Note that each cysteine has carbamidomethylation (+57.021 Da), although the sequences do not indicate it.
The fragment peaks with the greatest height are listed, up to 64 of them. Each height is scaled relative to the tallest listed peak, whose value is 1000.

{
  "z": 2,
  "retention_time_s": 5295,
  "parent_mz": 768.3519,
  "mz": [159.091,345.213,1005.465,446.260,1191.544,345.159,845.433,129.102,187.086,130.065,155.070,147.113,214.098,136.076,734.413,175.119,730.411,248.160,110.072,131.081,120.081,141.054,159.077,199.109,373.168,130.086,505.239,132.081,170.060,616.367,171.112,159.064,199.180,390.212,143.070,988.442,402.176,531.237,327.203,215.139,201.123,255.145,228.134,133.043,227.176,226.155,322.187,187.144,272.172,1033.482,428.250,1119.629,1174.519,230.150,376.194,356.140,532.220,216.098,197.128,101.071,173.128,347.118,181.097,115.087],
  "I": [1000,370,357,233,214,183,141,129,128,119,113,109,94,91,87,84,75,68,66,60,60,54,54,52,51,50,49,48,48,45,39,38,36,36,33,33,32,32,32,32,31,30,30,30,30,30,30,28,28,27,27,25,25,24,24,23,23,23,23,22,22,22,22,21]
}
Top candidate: SAWWCDNGITPTK
Match confidence: 0.99
Modified residues: only the fixed ones | Formula: C68H98N18O21S | Matched intensity: 69% | Observed mass: 1534.689 Da | Order not fixed by the main ion series: S1-A2, G8-I9
Fragment assignments: y1-H2O+ 129.102, y1-NH3+ 130.086, a2+ 131.081, imm C(cam) 133.043, y1+ 147.113, b2+ 159.077, imm W 159.091, int. GI 171.112, int. TP-H2O 181.097, int. IT-CO 187.144, int. IT-H2O 197.128, int. TP 199.109, int. IT 215.139, y2-H2O+ 230.150, y2+ 248.160, y3-H2O+ 327.203, b3+ 345.159, y3+ 345.213, int. WC 347.118, int. WW 373.168, y4-H2O+ 428.250, y4+ 446.260, b4+ 531.237, y6+ 616.367, y7+ 730.411, y8+ 845.433, y9-NH3+ 988.442, y9+ 1005.465, y10-NH3+ 1174.519, y10+ 1191.544

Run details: Species: Homo sapiens. Experimental condition: material: ejaculated spermatozoa. The data were collected using HCD fragmentation.